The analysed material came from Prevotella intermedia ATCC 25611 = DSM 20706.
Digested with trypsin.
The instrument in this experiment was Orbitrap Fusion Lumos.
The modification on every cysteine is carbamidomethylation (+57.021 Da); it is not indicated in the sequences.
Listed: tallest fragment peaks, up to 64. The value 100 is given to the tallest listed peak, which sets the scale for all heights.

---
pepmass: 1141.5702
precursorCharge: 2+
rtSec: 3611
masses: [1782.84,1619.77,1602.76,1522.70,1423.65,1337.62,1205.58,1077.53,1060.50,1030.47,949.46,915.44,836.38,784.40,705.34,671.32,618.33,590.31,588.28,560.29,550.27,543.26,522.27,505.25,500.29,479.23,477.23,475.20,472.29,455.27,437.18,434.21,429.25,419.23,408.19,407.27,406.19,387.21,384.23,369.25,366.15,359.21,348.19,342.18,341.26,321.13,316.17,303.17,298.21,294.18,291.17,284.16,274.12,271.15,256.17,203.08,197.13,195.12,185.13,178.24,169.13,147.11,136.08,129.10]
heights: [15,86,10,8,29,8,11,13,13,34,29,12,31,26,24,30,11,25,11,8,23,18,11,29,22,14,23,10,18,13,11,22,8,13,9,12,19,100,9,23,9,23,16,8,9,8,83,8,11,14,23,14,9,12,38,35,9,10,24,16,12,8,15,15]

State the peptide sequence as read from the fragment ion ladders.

A precursor at m/z 1141.5702 with charge 2+ means a neutral mass of 2281.126 Da.

Reading the y ions from the C-terminus, with water plus a proton (19.018) as the start:
y1 147.11: +128.09 = K
y3 291.17: +144.06 = maybe G + S; order not shown
y4 406.19: +115.02 = D
y5 477.23: +71.04 = A
y6 590.31: +113.08 = L/I
y7 705.34: +115.03 = D
y8 836.38: +131.04 = M
y9 949.46: +113.08 = L/I
y10 1077.53: +128.07 = Q
y11 1205.58: +128.05 = Q
y13 1423.65: +218.07 = maybe A + M(+15.99), or M + S; order not shown
y15 1619.77: +196.12 = maybe P + V; order not shown
y16 1782.84: +163.07 = Y
Gap between the last y ion and the whole peptide (MH+): 499.29 = a gap, not read here

Reading the b ions from the N-terminus, with a proton (1.007) as the start:
b2 203.08: +202.07 = maybe A + M, or D + S; order not shown
b3 316.17: +113.09 = L/I
b4 387.21: +71.04 = A
b5 500.29: +113.08 = L/I

Combined: <gap 202.07>LALY<gap 196.12><gap 218.07>QQLMDLAD<gap 144.06>K. These steps give only the mass of each gap. I and L are not distinguished.

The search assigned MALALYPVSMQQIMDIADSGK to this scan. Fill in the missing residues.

Gap 202.07 -> MA (202.078)
Gap 196.12 -> PV (196.121)
Gap 218.07 -> SM (218.073)
Gap 144.06 -> SG (144.053)
Calculated mass 2281.116 Da; observed 2281.126 Da.

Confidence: secure, 99%
Annotated peaks: 387.21 (b4), 1619.77 (y15), 316.17 (b3), 256.17 (internal-ALA), 203.08 (b2), 836.38 (y8), 671.32 (internal-PVSMQQ), 1423.65 (y13), 949.46 (y9), 590.31 (y6), 185.13 (internal-AL), 705.34 (y7), 359.21 (a4), 477.23 (y5), 291.17 (y3), 369.25 (internal-ALAL), 500.29 (b5), 406.19 (y4), 543.26 (internal-PVSMQ), 472.29 (a5), 348.19 (internal-ALY), 129.10 (y1-H2O), 136.08 (imm. Y), 1782.84 (y16), 284.16 (internal-PVS), 1077.53 (y10), 1060.50 (y10-NH3), 169.13 (internal-PV-CO), 298.21 (internal-LAL), 1205.58 (y11), 475.20 (internal-SMQQ), 1602.76 (y15-NH3), 197.13 (internal-PV), 147.11 (y1)